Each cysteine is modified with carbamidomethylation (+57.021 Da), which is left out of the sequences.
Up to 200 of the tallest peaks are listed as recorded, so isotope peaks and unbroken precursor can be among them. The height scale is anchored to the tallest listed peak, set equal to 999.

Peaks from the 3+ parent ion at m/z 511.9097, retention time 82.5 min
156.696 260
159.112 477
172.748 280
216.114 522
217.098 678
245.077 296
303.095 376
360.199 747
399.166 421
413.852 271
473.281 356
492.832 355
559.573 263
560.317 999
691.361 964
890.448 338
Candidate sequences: {"GWDEGVAQMSLGQR": 0.90}
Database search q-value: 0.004
Neutral mass: 1532.707 Da
Annotated peaks:
360.20 → y3
473.28 → y4
560.32 → y5
691.36 → y6
890.45 → y8
216.11 → a2
245.08 → int(DE)

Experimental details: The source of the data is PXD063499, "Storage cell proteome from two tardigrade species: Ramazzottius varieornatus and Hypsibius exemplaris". Species in the dataset: Ramazzottius varieornatus and Hypsibius exemplaris. Recorded for this sample: material: storage cells; treatment: starved 48 h. The protein sample was treated with trypsin for digestion. Spectra were acquired by HCD fragmentation; the instrument was Orbitrap Exploris 480.